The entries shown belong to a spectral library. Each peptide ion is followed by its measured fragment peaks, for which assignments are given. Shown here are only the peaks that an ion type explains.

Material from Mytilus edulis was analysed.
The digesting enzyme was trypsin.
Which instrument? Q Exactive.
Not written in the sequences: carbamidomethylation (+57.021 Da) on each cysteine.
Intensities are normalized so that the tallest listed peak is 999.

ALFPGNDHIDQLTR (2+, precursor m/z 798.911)
[110.07,194] "imm(H)",
[120.08,358] "imm(F)",
[157.13,192] "a2",
[175.12,114] "y1",
[185.13,212] "b2",
[269.12,45] "int. PGN",
[276.17,31] "y2",
[384.15,107] "int. PGND",
[517.31,296] "y4",
[521.21,89] "int. PGNDH",
[576.27,32] "y10-NH3(2+)",
[584.79,189] "y10(2+)",
[624.31,145] "y11-H2O(2+)",
[624.80,158] "y11-NH3(2+)",
[632.34,222] "y5",
[633.31,999] "y11(2+)",
[634.29,39] "int. PGNDHI",
[697.85,33] "y12-H2O(2+)",
[706.85,218] "y12(2+)",
[745.42,153] "y6",
[882.48,391] "y7",
[1168.57,190] "y10",
[1265.62,717] "y11",
[1412.70,63] "y12"
Posterior probability: 99%

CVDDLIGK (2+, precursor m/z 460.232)
[72.08,516] "imm(V)",
[84.08,459] "imm(K-NH3)",
[86.10,999] "imm(L/I)",
[129.10,524] "y1-H2O",
[130.09,128] "y1-NH3",
[133.04,363] "a1",
[147.11,229] "y1",
[186.12,116] "y2-H2O",
[204.13,572] "y2",
[232.11,933] "a2",
[260.11,104] "b2",
[317.22,190] "y3",
[330.13,73] "int. VDD",
[344.14,282] "int. DDL",
[430.30,116] "y4",
[472.15,40] "b4-H2O",
[490.16,113] "b4",
[545.33,77] "y5",
[660.35,369] "y6",
[759.42,42] "y7"
Posterior probability: 99%

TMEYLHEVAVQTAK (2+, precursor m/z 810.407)
[129.10,999] "y1-H2O",
[130.09,226] "y1-NH3",
[136.07,108] "imm(Y)",
[147.11,346] "y1",
[201.12,106] "y2-NH3",
[205.10,379] "a2",
[218.15,561] "y2",
[233.09,292] "b2",
[251.15,92] "int. LH",
[267.11,107] "int. HE",
[319.20,155] "y3",
[362.14,493] "b3",
[366.18,82] "int. HEV",
[380.19,90] "int. LHE",
[430.23,958] "y4-NH3",
[437.21,79] "int. HEVA",
[447.25,95] "y4",
[491.77,297] "y9(2+)",
[525.20,185] "b4",
[617.36,188] "y6",
[642.30,335] "b11-H2O(2+)",
[716.42,207] "y7",
[845.47,302] "y8",
[904.39,355] "b7",
[982.53,448] "y9",
[1003.45,208] "b8",
[1074.49,456] "b9",
[1095.60,175] "y10",
[1173.55,215] "b10",
[1369.71,78] "y12-H2O"
Posterior probability: 99%

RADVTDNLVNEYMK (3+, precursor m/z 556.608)
[129.10,286] "y1-H2O",
[130.09,148] "y1-NH3",
[136.08,340] "imm(Y)",
[147.11,215] "y1",
[278.15,193] "y2",
[343.17,472] "b3",
[407.15,269] "int. NEY",
[441.22,186] "y3",
[442.24,324] "b4",
[525.28,126] "b5-H2O",
[543.29,236] "b5",
[658.31,804] "b6",
[684.30,550] "y5",
[754.35,106] "b7-H2O",
[755.33,129] "b7-NH3",
[772.36,999] "b7",
[783.36,429] "y6",
[857.44,225] "a8",
[885.44,254] "b8"
Posterior probability: 99%

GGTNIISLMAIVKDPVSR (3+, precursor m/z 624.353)
[173.13,108] "int. IS-CO",
[175.12,93] "y1",
[183.11,48] "int. IS-H2O",
[187.11,126] "int. VS",
[198.09,86] "b3-H2O",
[200.14,58] "int. NI-CO",
[201.12,178] "int. IS",
[216.10,129] "b3",
[228.13,44] "int. NI",
[296.20,99] "int. IIS-H2O",
[312.13,49] "b4-H2O",
[313.11,53] "b4-NH3",
[314.21,40] "int. IIS",
[332.16,88] "int. SLM",
[403.20,169] "int. SLMA",
[426.20,46] "b5-NH3",
[441.24,37] "y4-NH3",
[443.22,50] "b5",
[458.27,999] "y4",
[492.79,44] "y9(2+)",
[493.29,53] "y9(2+) 13C",
[573.30,125] "y5",
[658.37,146] "y12(2+)",
[701.39,174] "y6",
[714.91,167] "y13(2+)",
[715.41,194] "y13(2+) 13C",
[800.46,304] "y7",
[913.55,262] "y8",
[984.59,237] "y9",
[1115.62,146] "y10",
[1315.73,95] "y12"
Posterior probability: 99%